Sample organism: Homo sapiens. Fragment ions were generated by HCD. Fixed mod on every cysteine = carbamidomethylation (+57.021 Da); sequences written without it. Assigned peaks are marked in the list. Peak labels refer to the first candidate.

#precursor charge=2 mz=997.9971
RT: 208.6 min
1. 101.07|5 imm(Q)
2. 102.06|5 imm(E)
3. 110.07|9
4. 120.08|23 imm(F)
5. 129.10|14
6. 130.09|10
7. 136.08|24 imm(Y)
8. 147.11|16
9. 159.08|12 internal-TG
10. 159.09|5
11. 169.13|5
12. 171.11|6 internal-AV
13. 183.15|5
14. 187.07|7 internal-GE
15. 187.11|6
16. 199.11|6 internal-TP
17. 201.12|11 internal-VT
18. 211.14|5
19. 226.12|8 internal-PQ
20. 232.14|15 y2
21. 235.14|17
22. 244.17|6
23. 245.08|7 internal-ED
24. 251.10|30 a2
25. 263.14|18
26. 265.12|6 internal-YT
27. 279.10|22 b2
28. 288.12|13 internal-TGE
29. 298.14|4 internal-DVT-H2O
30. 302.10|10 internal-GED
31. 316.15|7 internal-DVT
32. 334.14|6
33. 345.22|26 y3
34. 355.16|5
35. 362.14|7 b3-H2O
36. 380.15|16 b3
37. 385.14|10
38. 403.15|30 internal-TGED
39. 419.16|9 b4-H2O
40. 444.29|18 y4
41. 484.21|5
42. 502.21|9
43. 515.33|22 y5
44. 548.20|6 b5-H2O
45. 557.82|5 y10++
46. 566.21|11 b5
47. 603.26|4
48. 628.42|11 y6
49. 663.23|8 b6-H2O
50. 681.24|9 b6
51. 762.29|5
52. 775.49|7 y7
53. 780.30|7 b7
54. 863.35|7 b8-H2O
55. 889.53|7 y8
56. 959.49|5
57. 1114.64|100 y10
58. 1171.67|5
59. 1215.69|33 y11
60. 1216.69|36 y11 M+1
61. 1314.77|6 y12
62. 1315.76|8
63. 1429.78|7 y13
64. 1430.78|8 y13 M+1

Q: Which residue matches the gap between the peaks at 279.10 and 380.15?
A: The distance between the peaks is 101.05, which fits the residue mass of threonine (T), 101.05.

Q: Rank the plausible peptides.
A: DYTGEDVTPQNFLAVLRG - near certain

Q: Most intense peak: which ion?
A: The peak at m/z 1114.64 comes from y10, that is, the last 10 residues (PQNFLAVLRG), charge 1+.